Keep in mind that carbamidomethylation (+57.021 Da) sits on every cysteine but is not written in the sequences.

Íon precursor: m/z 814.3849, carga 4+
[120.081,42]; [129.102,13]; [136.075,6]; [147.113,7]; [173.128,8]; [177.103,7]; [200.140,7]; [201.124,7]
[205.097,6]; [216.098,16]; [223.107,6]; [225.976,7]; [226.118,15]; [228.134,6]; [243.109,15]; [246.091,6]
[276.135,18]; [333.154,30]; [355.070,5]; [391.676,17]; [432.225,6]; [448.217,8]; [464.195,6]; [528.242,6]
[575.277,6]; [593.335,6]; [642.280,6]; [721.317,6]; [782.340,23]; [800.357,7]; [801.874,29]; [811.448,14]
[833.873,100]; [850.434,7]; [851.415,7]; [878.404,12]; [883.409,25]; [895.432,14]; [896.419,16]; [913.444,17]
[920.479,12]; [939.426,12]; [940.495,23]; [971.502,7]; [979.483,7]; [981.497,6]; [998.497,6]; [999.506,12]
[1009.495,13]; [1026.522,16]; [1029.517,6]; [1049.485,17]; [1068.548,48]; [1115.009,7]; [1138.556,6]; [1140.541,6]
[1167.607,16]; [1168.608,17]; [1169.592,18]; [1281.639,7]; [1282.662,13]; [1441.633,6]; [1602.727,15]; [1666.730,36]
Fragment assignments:
m/z 120.081: F immonium
m/z 129.102: y1-H2O
m/z 147.113: y1
m/z 173.128: SL-CO internal
m/z 177.103: GF-CO internal
m/z 200.140: IN-CO internal
m/z 201.124: SL internal
m/z 205.097: GF internal
m/z 226.118: PQ internal
m/z 228.134: IN internal
m/z 243.109: b2
m/z 276.135: FQ internal
m/z 333.154: GFQ internal
m/z 432.225: GFQV internal
m/z 464.195: MGFQ internal
m/z 528.242: b5
m/z 575.277: y5
m/z 642.280: b6
m/z 721.317: y12(2+)
m/z 782.340: b8-H2O
m/z 800.357: b8
m/z 801.874: y14-CH4SO(2+)
m/z 833.873: y14(2+)
m/z 850.434: y7
m/z 883.409: y15(2+)
m/z 895.432: b9-H2O
m/z 896.419: b9-NH3
m/z 913.444: b9
m/z 979.483: y8
m/z 1009.495: b10-NH3
m/z 1026.522: b10
m/z 1049.485: y18(2+)
m/z 1115.009: y19(2+)
m/z 1140.541: b11-NH3
m/z 1441.633: y12
m/z 1666.730: y14
Top candidate: NQGDINASLLMGFQVPQAEM[+15.9949]DEFKNQADK - 99%
Formula: C138H216N38O49S2 | Theoretical neutral mass: 3253.5020 Da | Precursor mass error: +2.6 ppm | Explained intensity: 63%

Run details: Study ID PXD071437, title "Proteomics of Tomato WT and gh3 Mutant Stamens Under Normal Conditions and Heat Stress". Source species: Solanum lycopersicum. The peptides result from digestion with trypsin. Instrument | Q Exactive.